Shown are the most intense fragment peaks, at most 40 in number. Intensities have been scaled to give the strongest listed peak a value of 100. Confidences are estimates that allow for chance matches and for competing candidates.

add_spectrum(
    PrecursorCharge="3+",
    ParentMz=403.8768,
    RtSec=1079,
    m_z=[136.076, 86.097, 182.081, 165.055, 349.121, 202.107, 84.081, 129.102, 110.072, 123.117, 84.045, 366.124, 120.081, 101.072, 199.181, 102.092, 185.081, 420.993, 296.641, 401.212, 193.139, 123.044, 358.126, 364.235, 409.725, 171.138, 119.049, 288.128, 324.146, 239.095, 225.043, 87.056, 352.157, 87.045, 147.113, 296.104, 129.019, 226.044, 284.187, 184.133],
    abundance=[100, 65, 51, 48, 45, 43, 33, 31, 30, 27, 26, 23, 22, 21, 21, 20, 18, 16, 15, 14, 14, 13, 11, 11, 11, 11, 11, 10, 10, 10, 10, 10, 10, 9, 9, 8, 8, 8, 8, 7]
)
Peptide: LLHWHNQVY
Probability correct: 0.90
Other possibilities: none found
PTMs: none; Formula: C58H80N16O13; Matched intensity: 40%; Cleavages seen: 3 of 8; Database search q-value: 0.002; Organism: Homo sapiens; Order not fixed by the main ion series: L1-H3, W4-N6, Q7-V8
Fragment matches: 136.076: immonium Y | 86.097: immonium L/I | 182.081: y1 | 110.072: immonium H | 84.045: immonium Q-NH3 | 101.072: immonium Q | 199.181: a2 | 401.212: b6^2 | 364.235: b3 | 87.056: immonium N

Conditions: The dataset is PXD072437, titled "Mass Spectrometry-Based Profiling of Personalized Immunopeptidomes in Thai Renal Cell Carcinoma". The sample originates from Homo sapiens. Conditions of this sample: material: kidney tumour tissue; clinical group: renal cell carcinoma; extract: HLA class I immunopeptides (W6/32 immunoprecipitation); fraction: 3. No protease was added before measurement. Mass spectrometer: Q Exactive HF.